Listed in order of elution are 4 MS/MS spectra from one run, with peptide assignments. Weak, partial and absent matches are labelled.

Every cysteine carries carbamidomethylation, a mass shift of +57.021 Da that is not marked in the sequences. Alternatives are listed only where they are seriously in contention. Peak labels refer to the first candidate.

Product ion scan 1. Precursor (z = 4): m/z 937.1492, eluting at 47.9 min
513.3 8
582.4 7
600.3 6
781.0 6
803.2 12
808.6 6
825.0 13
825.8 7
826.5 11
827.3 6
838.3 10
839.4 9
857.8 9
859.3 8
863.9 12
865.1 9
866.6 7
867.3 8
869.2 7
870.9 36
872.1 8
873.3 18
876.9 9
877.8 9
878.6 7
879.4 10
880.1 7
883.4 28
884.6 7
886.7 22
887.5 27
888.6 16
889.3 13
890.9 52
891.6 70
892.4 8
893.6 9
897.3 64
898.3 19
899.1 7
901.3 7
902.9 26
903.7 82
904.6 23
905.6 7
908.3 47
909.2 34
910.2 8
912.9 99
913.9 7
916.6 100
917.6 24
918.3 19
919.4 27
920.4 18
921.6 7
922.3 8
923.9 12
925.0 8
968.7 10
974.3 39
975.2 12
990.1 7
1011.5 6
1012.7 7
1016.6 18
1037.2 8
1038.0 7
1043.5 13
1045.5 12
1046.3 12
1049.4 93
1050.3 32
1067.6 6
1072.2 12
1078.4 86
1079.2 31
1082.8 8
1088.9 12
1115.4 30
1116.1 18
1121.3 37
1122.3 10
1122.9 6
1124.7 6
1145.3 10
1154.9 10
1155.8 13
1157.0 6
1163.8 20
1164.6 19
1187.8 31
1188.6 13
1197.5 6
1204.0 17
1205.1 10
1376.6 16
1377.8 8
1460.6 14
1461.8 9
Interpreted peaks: 889.3 y7, 1072.2 y18 2+, 1376.6 y24 2+, 1460.6 y26 2+ +PA, 974.3 y26 3+, 1049.4 y28 3+ +PQ, 1078.4 y29 3+ +S, 1121.3 y30 3+ +E, 1187.8 y33 3+ +AGA, 513.3 b6, 600.3 b7 +S, 922.3 b10 +PQP, 866.6 b18 2+, 923.9 b19 2+ +D, 897.3 b27 3+, 582.4 b7-H2O
Assignment: LAAGAESPQPASGNS[+79.9663]PSEDDRSKSAPTS[+79.9663]PCDQELK with an M+1 precursor
Assignment confidence: long shot, 30%
Also possible: LAAGAESPQPAS[+79.9663]GNSPSEDDRSKSAPTS[+79.9663]PCDQELK with an M+1 precursor (long shot, 10%); LAAGAESPQPASGNS[+79.9663]PSEDDRSKS[+79.9663]APTSPCDQELK with an M+1 precursor (long shot, 10%); LAAGAESPQPASGNSPS[+79.9663]EDDRSKSAPTS[+79.9663]PCDQELK with an M+1 precursor (long shot, 5%); another sequence or form (toss-up, 45%)
Too few site-determining ions to place the modification firmly.
Observed mass: 3744.568 Da (M+1 peak)

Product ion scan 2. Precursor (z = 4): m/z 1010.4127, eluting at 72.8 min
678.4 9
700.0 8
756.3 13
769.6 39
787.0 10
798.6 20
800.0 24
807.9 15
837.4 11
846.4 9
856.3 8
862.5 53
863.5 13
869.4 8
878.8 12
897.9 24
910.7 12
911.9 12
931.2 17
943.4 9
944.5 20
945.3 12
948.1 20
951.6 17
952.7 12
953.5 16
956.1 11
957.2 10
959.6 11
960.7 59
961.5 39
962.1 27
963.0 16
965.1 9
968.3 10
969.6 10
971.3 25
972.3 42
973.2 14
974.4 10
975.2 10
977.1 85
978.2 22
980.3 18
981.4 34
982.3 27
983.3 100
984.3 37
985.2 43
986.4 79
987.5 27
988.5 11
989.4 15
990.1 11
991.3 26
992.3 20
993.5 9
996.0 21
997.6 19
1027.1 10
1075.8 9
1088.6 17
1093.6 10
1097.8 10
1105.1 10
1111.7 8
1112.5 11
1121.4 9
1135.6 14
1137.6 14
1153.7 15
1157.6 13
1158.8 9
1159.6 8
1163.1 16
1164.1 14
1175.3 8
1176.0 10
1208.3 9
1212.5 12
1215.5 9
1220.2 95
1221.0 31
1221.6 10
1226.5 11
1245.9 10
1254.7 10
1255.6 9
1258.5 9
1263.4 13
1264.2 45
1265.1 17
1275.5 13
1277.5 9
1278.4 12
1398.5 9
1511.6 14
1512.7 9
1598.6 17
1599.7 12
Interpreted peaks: 862.5 y16 2+, 1027.1 y19 2+ +EEA, 1220.2 y22 2+ +PCE, 1398.5 b13, 1511.6 b14 +L, 1598.6 b15 +S, 943.4 b10-H3PO4, 985.2 prec-H3PO4 4+, 1512.7 b14 M+1, 1599.7 b15 M+1
Assignment: AASGITNQMS[+79.9663]IDELSPCEEEAPSSPAEDEHNQNGNLD with an M+2 precursor
Assignment confidence: long shot, 30%
Also possible: AAS[+79.9663]GITNQMSIDELSPCEEEAPSSPAEDEHNQNGNLD with an M+2 precursor (long shot, 25%); AASGIT[+79.9663]NQMSIDELSPCEEEAPSSPAEDEHNQNGNLD with an M+2 precursor (long shot, 20%); AAS[+79.9663]GITNQMSIDELSPCEEEAPSSPAEDEHNQN[+0.9840]GNLD with an M+1 precursor (long shot, 5%); another sequence or form (long shot, 20%)
Observed mass: 4037.622 Da (M+2 peak)

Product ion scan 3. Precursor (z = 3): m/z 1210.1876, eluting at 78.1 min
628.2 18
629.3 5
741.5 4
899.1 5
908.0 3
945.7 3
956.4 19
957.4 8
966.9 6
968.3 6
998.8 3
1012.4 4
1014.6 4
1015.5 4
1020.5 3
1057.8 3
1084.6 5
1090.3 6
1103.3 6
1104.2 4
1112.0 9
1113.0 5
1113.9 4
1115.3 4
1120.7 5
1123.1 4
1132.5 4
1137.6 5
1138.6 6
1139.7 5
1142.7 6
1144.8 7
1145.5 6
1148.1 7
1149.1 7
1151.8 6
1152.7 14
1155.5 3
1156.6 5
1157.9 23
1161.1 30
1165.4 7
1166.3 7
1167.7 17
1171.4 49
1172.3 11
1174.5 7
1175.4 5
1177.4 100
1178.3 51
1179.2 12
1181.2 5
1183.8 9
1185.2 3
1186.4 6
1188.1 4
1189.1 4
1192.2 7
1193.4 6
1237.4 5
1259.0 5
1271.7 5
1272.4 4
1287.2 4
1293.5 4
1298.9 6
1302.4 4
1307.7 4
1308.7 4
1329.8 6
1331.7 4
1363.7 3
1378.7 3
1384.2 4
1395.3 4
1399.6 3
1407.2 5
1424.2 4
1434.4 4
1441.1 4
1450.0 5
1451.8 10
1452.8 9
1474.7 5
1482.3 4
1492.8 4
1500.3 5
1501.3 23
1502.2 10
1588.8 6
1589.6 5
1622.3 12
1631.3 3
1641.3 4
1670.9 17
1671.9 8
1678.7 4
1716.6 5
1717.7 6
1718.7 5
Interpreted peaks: 628.2 y6, 741.5 y7 +L, 1014.6 y9 +CL, 1156.6 y11 +AA, 1271.7 y12 +D, 1588.8 y15 +GME, 1451.8 y27 2+, 1501.3 b26 2+, 1670.9 b30 2+, 1188.1 b21-H3PO4 2+, 1259.0 b23-H3PO4 2+, 1622.3 b30-H3PO4 2+, 1678.7 b31-H3PO4 2+, 1177.4 prec-H3PO4 3+, 1589.6 y15 M+1
Assignment: RCKS[+79.9663]DELQQQ[+0.9840]QGEEDGAGMEDAACLLPGADLR
Assignment confidence: long shot, 25%
Also possible: RCKS[+79.9663]DELQQ[+0.9840]QQGEEDGAGMEDAACLLPGADLR (long shot, 20%); RCKS[+79.9663]DELQQQQ[+0.9840]GEEDGAGMEDAACLLPGADLR (long shot, 20%); RCKS[+79.9663]DELQ[+0.9840]QQQGEEDGAGMEDAACLLPGADLR (long shot, 20%)
Species: Mus musculus | Observed mass: 3627.541 Da

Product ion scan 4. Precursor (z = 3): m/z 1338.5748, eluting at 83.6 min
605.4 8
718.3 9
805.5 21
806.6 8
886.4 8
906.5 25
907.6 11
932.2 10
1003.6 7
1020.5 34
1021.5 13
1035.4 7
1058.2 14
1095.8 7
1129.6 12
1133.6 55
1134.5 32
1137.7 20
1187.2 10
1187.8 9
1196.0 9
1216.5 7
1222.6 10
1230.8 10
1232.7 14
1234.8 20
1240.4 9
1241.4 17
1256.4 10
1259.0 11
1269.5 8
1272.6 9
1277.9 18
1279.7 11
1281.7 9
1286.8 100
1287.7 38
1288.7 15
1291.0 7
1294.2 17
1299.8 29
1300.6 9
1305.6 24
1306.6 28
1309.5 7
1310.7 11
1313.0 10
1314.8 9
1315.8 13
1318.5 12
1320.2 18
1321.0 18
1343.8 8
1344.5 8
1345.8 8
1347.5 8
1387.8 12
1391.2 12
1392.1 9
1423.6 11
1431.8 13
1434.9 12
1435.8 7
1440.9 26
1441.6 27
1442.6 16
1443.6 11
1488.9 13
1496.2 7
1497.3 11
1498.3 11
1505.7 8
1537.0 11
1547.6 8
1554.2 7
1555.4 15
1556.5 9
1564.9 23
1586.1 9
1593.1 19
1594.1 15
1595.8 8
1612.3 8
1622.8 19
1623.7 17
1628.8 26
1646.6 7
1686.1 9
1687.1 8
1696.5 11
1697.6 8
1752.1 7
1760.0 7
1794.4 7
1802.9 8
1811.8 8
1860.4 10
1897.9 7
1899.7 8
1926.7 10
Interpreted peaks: 605.4 y5, 718.3 y6 +L, 805.5 y7 +S, 906.5 y8 +T, 1020.5 y9 +N, 1133.6 y10 +L, 1232.7 y11 +V, 1622.8 y15, 1286.8 y24 2+, 1387.8 y26 2+ +SN[+0.9840], 1564.9 y29 2+ +PQE, 1593.1 y30 2+ +G, 1628.8 y31 2+ +A, 886.4 b8, 1291.0 b24 2+, 1003.6 y9-NH3, 1309.5 b12-H2O, 1344.5 b13-H3PO4, 1441.6 b14-H3PO4, 1241.4 b24-H3PO4 2+, 1281.7 b24-H2O 2+, 1505.7 b29-H3PO4 2+, 1240.4 b11 or b23 2+, 806.6 y7 M+1, 907.6 y8 M+1, 1021.5 y9 M+1, 1134.5 y10 M+1, 1623.7 y15 M+1
Assignment: KSMS[+79.9663]EDAGPQESN[+0.9840]PSADDFTSESTSDVLNTSLETVTR
Assignment confidence: toss-up, 60%
Also possible: KSMS[+79.9663]EDAGPQ[+0.9840]ESNPSADDFTSESTSDVLNTSLETVTR (long shot, 10%); KS[+79.9663]MSEDAGPQESNPSADDFTSESTSDVLNTSLETVTR with an M+1 precursor (long shot, 10%); KSMS[+79.9663]EDAGPQESNPSADDFTSESTSDVLNTSLETVTR with an M+1 precursor (long shot, 10%)
Species: Mus musculus | Observed mass: 4012.703 Da

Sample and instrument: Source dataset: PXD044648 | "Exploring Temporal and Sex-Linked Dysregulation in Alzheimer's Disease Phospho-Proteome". Species sampled: Mus musculus. Global hippocampal phosphoproteome profiling of the 5XFAD familial Alzheimer's disease mouse model versus wild-type mice across three ages (three, six and nine months) with equal numbers of males and females. These runs belong to the nine-month time point. Recorded for this sample: material: hippocampus; time: 9 months of age; extract: TiO2-enriched phosphopeptides. Protease used: trypsin. Run on LTQ Orbitrap Elite, fragmented with CID. MS2 resolution: low (0.5 m/z tolerance).